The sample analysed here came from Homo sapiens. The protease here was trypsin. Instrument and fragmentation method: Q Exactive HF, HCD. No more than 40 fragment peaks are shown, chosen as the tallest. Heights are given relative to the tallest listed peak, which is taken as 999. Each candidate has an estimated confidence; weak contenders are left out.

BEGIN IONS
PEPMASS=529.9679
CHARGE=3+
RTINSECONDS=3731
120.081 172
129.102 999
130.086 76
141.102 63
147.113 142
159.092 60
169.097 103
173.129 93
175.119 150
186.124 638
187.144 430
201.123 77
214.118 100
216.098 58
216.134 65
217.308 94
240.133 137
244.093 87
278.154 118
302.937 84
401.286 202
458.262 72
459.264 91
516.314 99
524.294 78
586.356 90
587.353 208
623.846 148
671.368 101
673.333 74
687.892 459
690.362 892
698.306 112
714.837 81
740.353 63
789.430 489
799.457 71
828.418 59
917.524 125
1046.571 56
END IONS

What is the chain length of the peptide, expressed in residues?
Its length is 14 residues.

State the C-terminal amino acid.
R (arginine).

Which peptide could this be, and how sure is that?
1. NVKSLEKVCADLIR (99%)

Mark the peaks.
175.119 -> y1; 401.286 -> y3; 516.314 -> y4; 587.353 -> y5; 690.362 -> y6; 789.430 -> y7; 917.524 -> y8; 459.264 -> y8 2+; 1046.571 -> y9; 623.846 -> y11 2+; 687.892 -> y12 2+; 214.118 -> b2; 671.368 -> b6; 799.457 -> b7; 673.333 -> y6-NH3; 186.124 -> a2; 524.294 -> prec-NH3 3+; 173.129 -> int SL-CO; 201.123 -> int SL; 216.134 -> int KS; 458.262 -> int KSLE

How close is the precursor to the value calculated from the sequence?
Expected m/z 529.9677; deviation +0.3 ppm.

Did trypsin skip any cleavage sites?
The chain stayed uncut after K3 and K7, which makes 2.